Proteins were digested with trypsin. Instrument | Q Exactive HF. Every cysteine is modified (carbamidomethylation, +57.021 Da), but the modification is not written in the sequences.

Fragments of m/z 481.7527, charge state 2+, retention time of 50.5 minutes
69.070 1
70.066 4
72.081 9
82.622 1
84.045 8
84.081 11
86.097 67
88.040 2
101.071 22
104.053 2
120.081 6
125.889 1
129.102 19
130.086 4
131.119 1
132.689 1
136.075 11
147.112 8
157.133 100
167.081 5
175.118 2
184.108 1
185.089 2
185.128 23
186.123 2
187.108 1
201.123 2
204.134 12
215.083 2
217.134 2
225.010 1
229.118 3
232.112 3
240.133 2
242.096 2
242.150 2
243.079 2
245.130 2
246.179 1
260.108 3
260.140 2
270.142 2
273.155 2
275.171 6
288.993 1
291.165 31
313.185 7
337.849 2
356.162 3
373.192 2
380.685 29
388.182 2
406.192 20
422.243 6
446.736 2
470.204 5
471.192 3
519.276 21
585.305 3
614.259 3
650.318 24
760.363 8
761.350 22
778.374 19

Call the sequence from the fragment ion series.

The neutral mass calculated from the precursor m/z 481.7527 and charge 2+ is 961.491 Da.

y ladder from the C-terminus, baseline water + proton = 19.018:
y1 147.112: +128.094 = K
y2 204.134: +57.022 = G
y3 291.165: +87.031 = S
y4 406.192: +115.027 = D
y5 519.276: +113.084 = L/I
y6 650.318: +131.042 = M
y7 778.374: +128.056 = Q
Beyond the last y ion, up to the whole peptide (MH+): 184.12 = tentatively A + L/I, order unknown

b series from the N-terminal end, starting value H+ (1.007):
b2 185.128: +184.121 = tentatively A + L/I, order unknown
b3 313.185: +128.057 = Q

From these steps alone: {184.121}QMLDSGK. Each L may be isoleucine.

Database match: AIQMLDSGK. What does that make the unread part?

The gap of 184.121 is AI, calculated 184.121.
Calculated mass 961.490 Da; observed 961.491 Da.

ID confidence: 0.99
Peaks accounted for:
- imm Q-NH3, 84.05
- imm K-NH3, 84.08
- imm L/I, 86.10
- imm D, 88.04
- imm Q, 101.07
- imm M, 104.05
- y1-H2O, 129.10
- y1-NH3, 130.09
- y1, 147.11
- a2, 157.13
- b2, 185.13
- y2-H2O, 186.12
- y2-NH3, 187.11
- int. LD-CO, 201.12
- y2, 204.13
- int. ML-CO, 217.13
- int. LD, 229.12
- int. QM-CO, 232.11
- int. IQ, 242.15
- int. ML, 245.13
- int. QM, 260.11
- y5^2, 260.14
- y3-H2O, 273.16
- y3, 291.17
- b3, 313.19
- int. IQM, 373.19
- y7-H2O^2, 380.69
- y4-H2O, 388.18
- y4, 406.19
- y5, 519.28
- y6, 650.32
- y7-H2O, 760.36
- y7-NH3, 761.35
- y7, 778.37